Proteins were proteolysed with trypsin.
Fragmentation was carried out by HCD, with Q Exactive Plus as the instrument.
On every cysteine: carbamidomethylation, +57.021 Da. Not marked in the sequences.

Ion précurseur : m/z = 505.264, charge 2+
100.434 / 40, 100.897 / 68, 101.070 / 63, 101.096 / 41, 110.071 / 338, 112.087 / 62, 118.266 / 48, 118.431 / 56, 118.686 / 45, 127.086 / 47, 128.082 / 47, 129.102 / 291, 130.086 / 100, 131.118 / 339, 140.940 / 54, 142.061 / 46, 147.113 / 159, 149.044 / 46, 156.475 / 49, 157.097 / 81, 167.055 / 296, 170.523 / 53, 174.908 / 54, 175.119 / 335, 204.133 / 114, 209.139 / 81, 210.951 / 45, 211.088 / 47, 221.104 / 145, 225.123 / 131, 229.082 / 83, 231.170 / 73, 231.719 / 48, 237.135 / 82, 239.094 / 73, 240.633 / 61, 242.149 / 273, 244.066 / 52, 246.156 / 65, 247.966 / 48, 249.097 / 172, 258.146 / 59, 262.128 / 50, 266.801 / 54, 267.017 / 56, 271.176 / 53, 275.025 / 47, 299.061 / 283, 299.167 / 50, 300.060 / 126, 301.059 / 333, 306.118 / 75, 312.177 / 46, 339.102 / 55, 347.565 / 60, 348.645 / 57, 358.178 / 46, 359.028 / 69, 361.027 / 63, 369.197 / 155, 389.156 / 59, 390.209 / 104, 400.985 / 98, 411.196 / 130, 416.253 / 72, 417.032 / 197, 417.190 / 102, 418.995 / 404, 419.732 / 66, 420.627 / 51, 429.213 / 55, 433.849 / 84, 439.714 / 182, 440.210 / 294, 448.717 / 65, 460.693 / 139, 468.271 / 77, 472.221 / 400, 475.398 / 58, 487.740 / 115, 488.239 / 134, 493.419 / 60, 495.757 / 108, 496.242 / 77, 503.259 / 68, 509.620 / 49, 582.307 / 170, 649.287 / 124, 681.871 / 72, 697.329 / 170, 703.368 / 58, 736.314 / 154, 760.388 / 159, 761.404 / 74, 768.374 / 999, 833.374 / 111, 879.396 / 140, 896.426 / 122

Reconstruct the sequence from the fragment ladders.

The precursor m/z of 505.264 at charge 2+ translates to a neutral mass of 1008.513 Da.

y ions read from the C-terminal end; the starting point is water plus a proton (19.018):
y1 175.119: +156.101 = R
y2 312.177: +137.058 = H
y3 369.197: +57.020 = G
y4 468.271: +99.074 = V
y5 582.307: +114.036 = N
y6 697.329: +115.022 = D
y7 768.374: +71.045 = A
y8 896.426: +128.052 = Q
Delta mass, final y ion to intact peptide (MH+): 113.09 = L/I

The matched peptide is IQADNVGHR, calculated mass 1008.510 Da. The ladders do not distinguish L from I.

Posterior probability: 99%
Interpreted peaks:
ion	m/z
imm Q	101.070
imm H	110.071
imm R-NH3	112.087
y1	175.119
b2-NH3	225.123
b2	242.149
y2	312.177
y3	369.197
y8-H2O++	439.714
y8-NH3++	440.210
y8++	448.717
y4	468.271
y5	582.307
y6	697.329
y7	768.374
y8-NH3	879.396
y8	896.426